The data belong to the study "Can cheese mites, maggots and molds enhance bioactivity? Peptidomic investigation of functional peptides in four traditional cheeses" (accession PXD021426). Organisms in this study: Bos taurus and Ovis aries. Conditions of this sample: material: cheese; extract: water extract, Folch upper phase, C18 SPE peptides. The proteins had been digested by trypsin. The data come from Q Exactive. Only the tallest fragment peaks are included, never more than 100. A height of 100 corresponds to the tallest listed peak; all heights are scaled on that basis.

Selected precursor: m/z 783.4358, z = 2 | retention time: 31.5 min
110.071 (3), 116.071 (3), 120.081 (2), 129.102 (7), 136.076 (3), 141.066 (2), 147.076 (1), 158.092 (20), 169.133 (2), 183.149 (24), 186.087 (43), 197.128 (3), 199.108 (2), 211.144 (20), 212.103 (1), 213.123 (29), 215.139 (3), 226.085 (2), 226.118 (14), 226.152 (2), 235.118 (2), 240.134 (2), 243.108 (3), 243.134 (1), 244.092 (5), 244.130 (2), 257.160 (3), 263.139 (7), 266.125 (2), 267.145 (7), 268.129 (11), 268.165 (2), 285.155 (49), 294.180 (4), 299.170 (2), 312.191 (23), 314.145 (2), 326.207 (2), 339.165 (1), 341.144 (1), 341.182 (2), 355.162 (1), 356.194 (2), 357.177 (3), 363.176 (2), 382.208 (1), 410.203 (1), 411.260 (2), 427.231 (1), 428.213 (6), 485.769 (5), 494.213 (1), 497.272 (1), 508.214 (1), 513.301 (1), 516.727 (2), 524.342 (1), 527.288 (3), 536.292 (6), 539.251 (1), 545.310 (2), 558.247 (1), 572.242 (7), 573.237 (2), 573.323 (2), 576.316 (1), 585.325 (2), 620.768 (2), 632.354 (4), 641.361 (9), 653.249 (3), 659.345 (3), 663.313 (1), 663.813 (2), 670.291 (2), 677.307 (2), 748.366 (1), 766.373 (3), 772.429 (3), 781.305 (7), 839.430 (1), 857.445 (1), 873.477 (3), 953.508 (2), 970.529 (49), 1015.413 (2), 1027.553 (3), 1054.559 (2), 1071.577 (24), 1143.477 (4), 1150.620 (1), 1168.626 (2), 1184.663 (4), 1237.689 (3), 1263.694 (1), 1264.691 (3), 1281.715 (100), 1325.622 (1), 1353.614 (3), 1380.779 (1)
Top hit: NAVPITPTLNREQL - 99%
Chemical formula: C68H116N20O22
Calculated monoisotopic mass: 1564.8573 Da
Error: -0.2 ppm
Intensity explained: 70%
Backbone bonds with an ion: 8 of 13
Protein match: Alpha-S2-casein (CSN1S2, P02663)
Observed mass: 1564.857 Da
Order not shown by the fragments: N1-A2, N10-L14
Interpreted peaks: a2 (158.092) | internal-VP-CO (169.133) | internal-PI-CO (183.149) | b2 (186.087) | internal-VP (197.128) | internal-TP (199.108) | internal-PI (211.144) | internal-IT (215.139) | y2-NH3 (243.134) | a3 (257.160) | b3-H2O (267.145) | b3-NH3 (268.129) | internal-AVP (268.165) | b3 (285.155) | internal-PIT-H2O (294.180) | internal-PIT (312.191) | b4 (382.208) | internal-VPIT (411.260) | y8²⁺ (485.769) | y4-H2O (527.288) | y9²⁺ (536.292) | y11-H2O²⁺ (632.354) | y11²⁺ (641.361) | y5 (659.345) | y6 (772.429) | y7 (873.477) | y8-NH3 (953.508) | y8 (970.529) | y9-NH3 (1054.559) | y9 (1071.577) | y10 (1184.663) | y11-H2O (1263.694) | y11-NH3 (1264.691) | y11 (1281.715) | y12 (1380.779)